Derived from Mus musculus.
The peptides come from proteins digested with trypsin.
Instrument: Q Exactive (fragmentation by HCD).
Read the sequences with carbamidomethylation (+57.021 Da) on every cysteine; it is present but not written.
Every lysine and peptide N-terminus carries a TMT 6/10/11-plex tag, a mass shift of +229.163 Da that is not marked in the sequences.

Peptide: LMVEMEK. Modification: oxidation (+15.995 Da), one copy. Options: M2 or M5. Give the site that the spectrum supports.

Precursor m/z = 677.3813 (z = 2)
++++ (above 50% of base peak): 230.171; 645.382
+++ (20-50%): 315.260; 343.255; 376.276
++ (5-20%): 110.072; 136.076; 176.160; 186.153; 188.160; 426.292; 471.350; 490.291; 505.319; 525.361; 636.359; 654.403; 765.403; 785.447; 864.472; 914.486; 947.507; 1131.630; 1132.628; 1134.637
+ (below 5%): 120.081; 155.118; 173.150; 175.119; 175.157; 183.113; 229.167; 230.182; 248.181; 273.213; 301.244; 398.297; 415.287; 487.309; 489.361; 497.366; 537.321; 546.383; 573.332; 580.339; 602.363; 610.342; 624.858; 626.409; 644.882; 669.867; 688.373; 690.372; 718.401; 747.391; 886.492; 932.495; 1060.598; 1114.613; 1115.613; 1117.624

The site turns out to be M2: LM(ox)VEMEK. On the basis of y3 at 636.359, y4 at 765.403 and y5 at 864.472, the site that fits is M2, not M5.

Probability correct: 99%
Fragment assignments: 230.171 cleaved tag, 315.260 a1, 343.255 b1, 376.276 y1, 426.292 b2-CH4SO, 487.309 y2-H2O, 490.291 b2, 505.319 y2, 525.361 b3-CH4SO, 636.359 y3, 645.382 prec-CH4SO(2+), 654.403 b4-CH4SO, 718.401 b4, 747.391 y4-H2O, 765.403 y4, 785.447 b5-CH4SO, 864.472 y5, 914.486 b6-CH4SO, 947.507 y6-CH4SO